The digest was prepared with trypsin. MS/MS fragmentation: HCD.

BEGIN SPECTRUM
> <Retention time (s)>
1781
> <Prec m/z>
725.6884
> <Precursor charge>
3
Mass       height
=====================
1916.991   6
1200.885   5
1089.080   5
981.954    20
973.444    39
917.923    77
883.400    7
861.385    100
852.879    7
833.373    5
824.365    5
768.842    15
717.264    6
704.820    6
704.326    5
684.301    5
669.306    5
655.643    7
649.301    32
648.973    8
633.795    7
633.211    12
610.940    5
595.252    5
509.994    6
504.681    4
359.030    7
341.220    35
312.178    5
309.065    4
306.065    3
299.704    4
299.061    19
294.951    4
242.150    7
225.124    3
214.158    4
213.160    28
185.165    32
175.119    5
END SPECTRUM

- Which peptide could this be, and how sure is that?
  VLQLGQEASTHQAQNEEHR - 99%

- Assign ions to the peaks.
  y(1) = 175.119, a(2) = 185.165, b(2) = 213.160, internal LQ = 242.150, y(2) = 312.178, b(3) = 341.220, y(5) = 684.301, y(12)(2+) = 704.326, y(13)(2+) = 768.842, y(14)-NH3(2+) = 824.365, y(15)-NH3(2+) = 852.879, y(15)(2+) = 861.385, y(7) = 883.400, y(16)(2+) = 917.923, y(17)-NH3(2+) = 973.444, y(17)(2+) = 981.954

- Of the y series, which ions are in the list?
  y1, y2, y5, y7, y12, y13, y15, y16 and y17.

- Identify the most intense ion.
  It is y(15)(2+) at m/z 861.385: the last 15 residues (GQEASTHQAQNEEHR), charge 2+.

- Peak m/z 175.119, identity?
  Identity of m/z 175.119: y(1) - the last residue (R), charge 1+.

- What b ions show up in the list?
  b2 and b3.